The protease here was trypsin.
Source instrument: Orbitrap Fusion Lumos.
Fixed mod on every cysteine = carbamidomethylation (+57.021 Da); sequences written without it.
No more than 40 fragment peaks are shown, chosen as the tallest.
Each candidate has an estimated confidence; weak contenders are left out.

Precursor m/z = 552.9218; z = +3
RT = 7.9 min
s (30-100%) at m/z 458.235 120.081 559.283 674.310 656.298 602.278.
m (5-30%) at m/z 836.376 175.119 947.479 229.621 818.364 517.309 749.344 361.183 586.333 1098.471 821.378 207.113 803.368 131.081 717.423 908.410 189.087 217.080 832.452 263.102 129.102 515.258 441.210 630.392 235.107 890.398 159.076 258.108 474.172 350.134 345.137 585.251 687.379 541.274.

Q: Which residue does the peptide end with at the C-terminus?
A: Arginine (R)

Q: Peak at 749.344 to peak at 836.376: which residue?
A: The step is 87.032; serine (S) has residue mass 87.032 and matches it.

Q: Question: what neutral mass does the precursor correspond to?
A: Evaluating 3 × (m/z − 1.00728) gives 1655.744 Da.

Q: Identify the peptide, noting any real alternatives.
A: KSEQEFSFDTPADR
Confidence: 99%

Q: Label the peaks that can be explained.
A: 175.119 y1, 361.183 y3, 458.235 y4, 229.621 y4++, 559.283 y5, 674.310 y6, 821.378 y7, 908.410 y8, 602.278 b5, 749.344 b6, 836.376 b7, 1098.471 b9, 441.210 y4-NH3, 541.274 y5-H2O, 656.298 y6-H2O, 803.368 y7-H2O, 890.398 y8-H2O, 585.251 b5-NH3, 818.364 b7-H2O, 189.087 int SE-CO, 207.113 int FS-CO, 217.080 int SE, 235.107 int FS, 258.108 int EQ, 263.102 int FD, 350.134 int SFD, 120.081 imm F

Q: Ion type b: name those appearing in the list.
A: b5, b6, b7 and b9.

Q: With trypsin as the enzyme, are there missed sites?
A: The count is 1, after K1.

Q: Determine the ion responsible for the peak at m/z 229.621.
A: Assignment for m/z 229.621: y4++, i.e. the last 4 residues (PADR), charge 2+.

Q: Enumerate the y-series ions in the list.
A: y1, y3, y4, y5, y6, y7 and y8.